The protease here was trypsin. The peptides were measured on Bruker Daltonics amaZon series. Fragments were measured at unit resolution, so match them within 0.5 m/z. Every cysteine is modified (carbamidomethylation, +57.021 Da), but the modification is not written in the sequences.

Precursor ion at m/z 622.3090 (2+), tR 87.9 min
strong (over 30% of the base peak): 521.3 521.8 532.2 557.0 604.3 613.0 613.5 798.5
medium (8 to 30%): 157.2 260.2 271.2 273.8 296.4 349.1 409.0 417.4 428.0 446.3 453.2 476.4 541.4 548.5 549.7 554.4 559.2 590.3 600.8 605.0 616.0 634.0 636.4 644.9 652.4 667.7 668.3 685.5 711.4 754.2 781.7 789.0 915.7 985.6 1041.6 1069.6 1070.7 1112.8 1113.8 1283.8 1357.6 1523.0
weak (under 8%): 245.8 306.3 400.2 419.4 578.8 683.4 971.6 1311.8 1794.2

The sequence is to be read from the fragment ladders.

Neutral precursor mass: 1242.603 Da, from m/z 622.3090 at charge 2+.

y ladder as read from the C-terminus, with water plus a proton (19.018) as the base:
y2 306.3: +287.3 = possibly M + R, or T + W
y3 419.4: +113.1 = L/I
y4 548.5: +129.1 = E
y5 685.5: +137.0 = H
y6 798.5: +113.0 = L/I
y ion 1041.6: +243.1 = possibly D + K/Q, or E + N, or G + W, or R + S
y ion 1112.8: +71.2 = A
Spacing between the final y ion and MH+: 130.8 = M

The b-ion series, read from the N-terminus, with a start of 1.007 (one proton):
b ion 446.3: +445.3 = residues not identified by this step
b ion 559.2: +112.9 = L/I
b ion 1069.6: +510.4 = residues not identified by this step
The whole peptide (MH+ - H2O) lies 156.0 above the last b ion, matching R

Between the cleavages of b 1069.6 and y 306.3, by the precursor mass: 131.3 = M

The steps fix MA(243.1 Da)LHELMR, where a mass stands for residues that they leave open. I and L are not distinguished.

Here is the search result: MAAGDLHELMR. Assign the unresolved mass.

The gap of 243.1 is AGD, calculated 243.086.
The peptide's calculated mass is 1242.585 Da.

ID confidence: 99%
Identified fragments: 157.2 y1-H2O | 306.3 y2 | 400.2 y6++ | 419.4 y3 | 446.3 b5 | 521.3 y9++ | 541.4 b6-H2O | 548.5 y4 | 557.0 y10++ | 559.2 b6 | 613.5 p-H2O++ | 668.3 y5-NH3 or a7 | 685.5 y5 | 798.5 y6 | 1041.6 y9 | 1069.6 b10 | 1112.8 y10